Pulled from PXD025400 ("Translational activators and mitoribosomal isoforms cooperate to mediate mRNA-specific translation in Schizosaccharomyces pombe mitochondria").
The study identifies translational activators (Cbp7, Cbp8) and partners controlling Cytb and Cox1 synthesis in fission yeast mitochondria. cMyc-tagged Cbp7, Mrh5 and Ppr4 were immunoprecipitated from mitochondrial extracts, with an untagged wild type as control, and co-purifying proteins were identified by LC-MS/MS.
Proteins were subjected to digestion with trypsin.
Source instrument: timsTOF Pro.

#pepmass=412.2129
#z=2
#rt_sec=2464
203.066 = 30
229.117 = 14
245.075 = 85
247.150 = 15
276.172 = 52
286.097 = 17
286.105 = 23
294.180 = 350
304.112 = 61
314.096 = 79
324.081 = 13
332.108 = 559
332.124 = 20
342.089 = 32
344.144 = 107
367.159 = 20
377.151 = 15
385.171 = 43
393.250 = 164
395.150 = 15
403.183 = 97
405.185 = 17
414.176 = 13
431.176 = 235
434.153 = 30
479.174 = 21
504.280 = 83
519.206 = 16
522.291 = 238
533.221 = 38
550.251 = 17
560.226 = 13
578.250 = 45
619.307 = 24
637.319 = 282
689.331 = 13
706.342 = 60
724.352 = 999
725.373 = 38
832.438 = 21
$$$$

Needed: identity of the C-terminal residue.
K = lysine.

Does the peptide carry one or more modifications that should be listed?
No, none.

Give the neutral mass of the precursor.
822.411 Da, i.e. (m/z − 1.00728) × 2.

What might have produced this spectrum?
{"VSDEVFK": "secure, 99%"}

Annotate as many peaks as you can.
203.066 is SD internal, 229.117 is EV internal, 245.075 is DE internal, 276.172 is y(2)-H2O, 294.180 is y(2), 314.096 is SDE-H2O internal, 332.108 is SDE internal, 344.144 is DEV internal, 393.250 is y(3), 403.183 is a(4), 431.176 is b(4), 504.280 is y(4)-H2O, 522.291 is y(4), 619.307 is y(5)-H2O, 637.319 is y(5), 706.342 is y(6)-H2O, 724.352 is y(6)

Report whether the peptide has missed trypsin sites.
No missed cleavages.

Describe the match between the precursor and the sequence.
From the calculated m/z, 412.2134, an error of -1.3 ppm follows.

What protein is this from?
ATP synthase subunit gamma, mitochondrial (atp3, O74754), residues 78 to 84.